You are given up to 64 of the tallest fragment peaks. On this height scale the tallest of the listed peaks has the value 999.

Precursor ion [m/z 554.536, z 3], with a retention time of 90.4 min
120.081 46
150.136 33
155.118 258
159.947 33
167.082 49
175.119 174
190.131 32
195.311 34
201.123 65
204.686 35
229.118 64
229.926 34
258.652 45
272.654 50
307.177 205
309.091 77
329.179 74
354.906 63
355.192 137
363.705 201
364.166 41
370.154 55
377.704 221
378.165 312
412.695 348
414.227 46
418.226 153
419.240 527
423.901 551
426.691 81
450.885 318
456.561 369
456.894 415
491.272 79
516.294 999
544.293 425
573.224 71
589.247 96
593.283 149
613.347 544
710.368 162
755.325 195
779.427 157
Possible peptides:
- S(ph)LS(ph)RT(ph)PS(ph)PPPFR, moderate
Matched peaks: [(120.081, "imm. F"), (175.119, "y1"), (258.652, "y4++"), (307.177, "y5++"), (419.240, "y3"), (516.294, "y4"), (613.347, "y5"), (779.427, "y7-H3PO4")]

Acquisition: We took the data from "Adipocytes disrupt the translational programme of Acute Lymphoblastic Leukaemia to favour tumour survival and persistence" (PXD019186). The biological source of the sample is Homo sapiens. Digestion: trypsin. Acquisition instrument: Q Exactive.